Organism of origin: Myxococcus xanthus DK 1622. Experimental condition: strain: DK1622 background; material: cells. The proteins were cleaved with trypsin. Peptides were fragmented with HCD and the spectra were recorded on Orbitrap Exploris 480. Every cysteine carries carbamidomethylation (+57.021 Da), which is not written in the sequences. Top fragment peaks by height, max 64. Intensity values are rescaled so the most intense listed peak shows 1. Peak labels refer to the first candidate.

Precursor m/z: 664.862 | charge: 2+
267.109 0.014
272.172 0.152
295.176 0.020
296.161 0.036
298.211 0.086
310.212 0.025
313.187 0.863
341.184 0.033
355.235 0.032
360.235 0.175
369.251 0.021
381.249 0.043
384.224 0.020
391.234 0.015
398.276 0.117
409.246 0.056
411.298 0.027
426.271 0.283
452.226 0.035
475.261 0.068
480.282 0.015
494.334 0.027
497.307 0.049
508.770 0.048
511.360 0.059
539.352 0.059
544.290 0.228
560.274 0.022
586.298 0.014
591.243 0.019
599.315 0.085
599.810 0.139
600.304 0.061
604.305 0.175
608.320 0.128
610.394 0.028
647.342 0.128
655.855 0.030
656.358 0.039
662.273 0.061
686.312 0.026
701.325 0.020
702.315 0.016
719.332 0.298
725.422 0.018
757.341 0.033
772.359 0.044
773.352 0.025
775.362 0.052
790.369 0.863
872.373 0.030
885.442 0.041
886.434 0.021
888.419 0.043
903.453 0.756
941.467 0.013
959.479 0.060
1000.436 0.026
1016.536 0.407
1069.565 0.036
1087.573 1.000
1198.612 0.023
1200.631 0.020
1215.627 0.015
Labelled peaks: 295.176 -> b3-H2O; 296.161 -> b3-NH3; 298.211 -> internal ALL; 313.187 -> b3; 360.235 -> y3; 369.251 -> internal ALLA; 398.276 -> a4; 409.246 -> b4-NH3; 426.271 -> b4; 452.226 -> y8^2+; 475.261 -> y4; 508.770 -> y9^2+; 511.360 -> a5; 539.352 -> b5; 544.290 -> y10^2+; 586.298 -> y5-H2O; 599.315 -> y11-H2O^2+; 599.810 -> y11-NH3^2+; 604.305 -> y5; 608.320 -> y11^2+; 610.394 -> b6; 655.855 -> prec-H2O^2+; 656.358 -> prec-H2O^2+ iso1; 701.325 -> y6-H2O; 719.332 -> y6; 725.422 -> b7; 772.359 -> y7-H2O; 790.369 -> y7; 885.442 -> y8-H2O; 886.434 -> y8-NH3; 903.453 -> y8; 1016.536 -> y9; 1069.565 -> y10-H2O; 1087.573 -> y10; 1198.612 -> y11-NH3; 1215.627 -> y11
Best match: LQALLADEDGRK, probability 0.99
PTMs: none
Molecular formula: C56H97N17O20
Share of listed intensity explained: 85%
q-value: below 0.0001
Protein's organism: Myxococcus xanthus
Precursor neutral mass: 1327.709 Da
Order taken from the database: G10-K12